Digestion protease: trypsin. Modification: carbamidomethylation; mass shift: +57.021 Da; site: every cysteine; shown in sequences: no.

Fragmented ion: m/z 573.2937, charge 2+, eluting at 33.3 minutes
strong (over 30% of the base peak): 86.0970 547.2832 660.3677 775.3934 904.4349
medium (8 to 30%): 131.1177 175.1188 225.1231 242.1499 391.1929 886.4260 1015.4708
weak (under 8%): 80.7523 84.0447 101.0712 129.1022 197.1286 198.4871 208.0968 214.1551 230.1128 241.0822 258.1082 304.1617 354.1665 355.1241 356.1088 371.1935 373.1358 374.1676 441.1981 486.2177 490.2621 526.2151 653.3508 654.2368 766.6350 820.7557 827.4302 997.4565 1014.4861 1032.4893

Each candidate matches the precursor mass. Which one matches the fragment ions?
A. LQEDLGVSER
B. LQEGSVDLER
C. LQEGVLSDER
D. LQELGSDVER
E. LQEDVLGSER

Final answer: A, LQEDLGVSER. Totals of matched b and y ions: 12 for A, 7 for B, 7 for C, 7 for D and 10 for E.

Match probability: 99%
Annotated peaks:
84.0447 imm. E-H2O
86.0970 imm. L/I
101.0712 imm. Q
175.1188 y1
214.1551 a2
225.1231 b2-NH3
230.1128 int QE-CO
242.1499 b2
258.1082 int QE
304.1617 y2
354.1665 b3-NH3
355.1241 int QED-H2O
371.1935 b3
373.1358 int QED
374.1676 y3-NH3
391.1929 y3
486.2177 b4
490.2621 y4
547.2832 y5
660.3677 y6
775.3934 y7
886.4260 y8-H2O
904.4349 y8
1014.4861 y9-H2O
1015.4708 y9-NH3
1032.4893 y9